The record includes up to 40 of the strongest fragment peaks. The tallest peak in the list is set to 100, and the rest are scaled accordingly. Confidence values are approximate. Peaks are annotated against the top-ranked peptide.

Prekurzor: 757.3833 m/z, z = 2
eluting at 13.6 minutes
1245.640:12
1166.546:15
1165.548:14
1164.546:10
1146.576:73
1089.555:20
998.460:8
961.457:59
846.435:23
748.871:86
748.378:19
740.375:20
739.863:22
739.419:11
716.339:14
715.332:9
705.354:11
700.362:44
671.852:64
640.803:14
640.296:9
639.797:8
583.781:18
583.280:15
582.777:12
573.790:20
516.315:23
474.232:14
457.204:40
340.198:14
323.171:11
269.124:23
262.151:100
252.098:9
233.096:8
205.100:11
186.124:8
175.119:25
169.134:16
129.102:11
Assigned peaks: 175.119 is y1; 516.315 is y4; 846.435 is y7; 961.457 is y8; 1089.555 is y9; 1146.576 is y10; 573.790 is y10^2; 1245.640 is y11; 671.852 is y12^2; 700.362 is y13^2; 269.124 is b3; 998.460 is b10; 252.098 is b3-NH3; 748.378 is prec-H2O^2; 748.871 is prec-NH3^2; 186.124 is int. GK
First choice: NGPVGKDTNDLVER 99%
Theoretical neutral mass: 1512.7532 Da
Error: -0.8 ppm
Intensity explained: 55%
Bonds covered: 9 of 13
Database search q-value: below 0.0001
Protein: DUF362 domain-containing protein (Amuc_0961, B2UQQ8)
Protein positions: 216-229
Species: Akkermansia muciniphila
Neutral mass: 1512.752 Da

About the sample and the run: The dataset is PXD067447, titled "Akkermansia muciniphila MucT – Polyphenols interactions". Sample species: Akkermansia muciniphila ATCC BAA-835. Conditions of this sample: strain: MucT (ATCC BAA-835); material: cells; medium: basal medium; treatment: vehicle control; time: 21 h. Digestion protease: trypsin. MS instrument: Orbitrap Exploris 480 | fragmentation: HCD.